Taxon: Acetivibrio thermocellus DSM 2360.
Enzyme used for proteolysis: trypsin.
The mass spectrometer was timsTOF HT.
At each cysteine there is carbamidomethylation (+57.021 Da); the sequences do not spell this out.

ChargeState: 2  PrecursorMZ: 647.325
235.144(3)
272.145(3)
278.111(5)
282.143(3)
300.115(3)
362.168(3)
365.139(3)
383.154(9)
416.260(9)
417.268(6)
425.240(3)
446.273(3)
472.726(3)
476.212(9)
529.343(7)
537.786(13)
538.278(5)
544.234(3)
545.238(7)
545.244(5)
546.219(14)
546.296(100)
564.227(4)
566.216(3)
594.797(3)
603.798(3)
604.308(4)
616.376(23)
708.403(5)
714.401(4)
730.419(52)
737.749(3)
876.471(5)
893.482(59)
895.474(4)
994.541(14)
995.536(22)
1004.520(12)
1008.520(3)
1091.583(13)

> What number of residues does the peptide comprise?
The peptide is 11 residues long.

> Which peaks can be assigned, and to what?
416.260 y(3), 529.343 y(4), 616.376 y(5), 730.419 y(6), 893.482 y(7), 1091.583 y(9), 546.296 y(9)++, 300.115 b(3), 564.227 b(5), 537.786 y(9)-NH3++, 594.797 y(10)-H2O++, 383.154 b(4)-H2O, 546.219 b(5)-H2O, 278.111 int. YN, 362.168 int. PTY, 476.212 int. PTYN

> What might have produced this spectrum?
* SDPTYNSILQR (prob. 99%)

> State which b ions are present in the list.
b3 and b5.

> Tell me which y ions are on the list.
y3, y4, y5, y6, y7 and y9.

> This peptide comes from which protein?
Endo-1,4-beta-xylanase Z (xynZ, P10478), residues 541 to 551.

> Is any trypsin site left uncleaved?
No missed sites.